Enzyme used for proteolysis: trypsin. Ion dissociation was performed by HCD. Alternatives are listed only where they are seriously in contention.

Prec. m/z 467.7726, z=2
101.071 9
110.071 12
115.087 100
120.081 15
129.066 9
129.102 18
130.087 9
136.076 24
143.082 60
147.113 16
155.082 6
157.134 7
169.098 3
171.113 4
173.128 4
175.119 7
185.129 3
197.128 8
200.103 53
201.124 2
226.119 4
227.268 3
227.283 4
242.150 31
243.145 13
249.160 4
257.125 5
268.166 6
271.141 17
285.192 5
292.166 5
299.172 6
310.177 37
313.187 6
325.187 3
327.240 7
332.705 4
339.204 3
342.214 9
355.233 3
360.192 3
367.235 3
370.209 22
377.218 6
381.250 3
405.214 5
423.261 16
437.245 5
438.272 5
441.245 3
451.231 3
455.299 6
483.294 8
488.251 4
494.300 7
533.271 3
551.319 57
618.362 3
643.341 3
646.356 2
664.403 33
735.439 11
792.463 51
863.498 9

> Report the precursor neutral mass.
A neutral mass of 933.531 Da follows from (m/z − 1.00728) × 2.

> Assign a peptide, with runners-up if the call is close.
- AAGAIGALYK (0.99)

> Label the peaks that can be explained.
115.087: a2 | 143.082: b2 | 551.319: y5 | 200.103: b3 | 792.463: y8 | 310.177: y2 | 664.403: y6 | 242.150: internal GAI | 136.076: imm Y | 129.102: y1-H2O | 271.141: b4 | 147.113: y1 | 423.261: y3 | 243.145: a4 | 735.439: y7 | 101.071: internal AG-CO | 863.498: y9 | 130.087: y1-NH3 | 129.066: internal AG | 157.134: internal AI-CO | 494.300: y4 | 313.187: internal AGAI | 299.172: internal GAIG | 405.214: internal GALY | 292.166: y2-H2O | 171.113: internal IG | 332.705: y6 2+ | 355.233: internal IGAL | 441.245: b6 | 185.129: internal AI